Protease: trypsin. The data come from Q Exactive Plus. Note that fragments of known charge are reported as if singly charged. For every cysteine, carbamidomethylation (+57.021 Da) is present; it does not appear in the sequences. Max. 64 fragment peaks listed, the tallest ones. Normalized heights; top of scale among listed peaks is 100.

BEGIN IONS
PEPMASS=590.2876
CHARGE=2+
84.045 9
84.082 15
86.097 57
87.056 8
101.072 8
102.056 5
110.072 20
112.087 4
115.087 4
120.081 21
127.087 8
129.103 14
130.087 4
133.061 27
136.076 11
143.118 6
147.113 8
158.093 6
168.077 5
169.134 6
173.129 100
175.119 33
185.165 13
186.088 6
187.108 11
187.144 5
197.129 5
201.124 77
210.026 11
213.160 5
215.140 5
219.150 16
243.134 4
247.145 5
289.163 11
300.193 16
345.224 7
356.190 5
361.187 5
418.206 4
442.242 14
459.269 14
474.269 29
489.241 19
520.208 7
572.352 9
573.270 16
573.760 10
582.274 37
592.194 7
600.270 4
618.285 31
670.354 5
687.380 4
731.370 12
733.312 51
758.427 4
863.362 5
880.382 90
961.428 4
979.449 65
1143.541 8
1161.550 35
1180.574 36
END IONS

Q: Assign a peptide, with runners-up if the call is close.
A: SIVFDEAENR (prob. 0.99)

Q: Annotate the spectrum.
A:
84.045	Imm-E-H2O
86.097	Imm-L/I
87.056	Imm-N
102.056	Imm-E
112.087	Imm-R-NH3
120.081	Imm-F
158.093	y1-NH3
173.129	a2
175.119	y1
185.165	IV-CO internal
201.124	b2
213.160	IV internal
219.150	VF-CO internal
247.145	VF internal
289.163	y2
300.193	b3
418.206	y3
489.241	y4
600.270	y5-H2O
618.285	y5
733.312	y6
863.362	y7-NH3
880.382	y7
979.449	y8

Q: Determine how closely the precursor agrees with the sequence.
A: Calculated m/z 590.2857 implies an error of +3.3 ppm.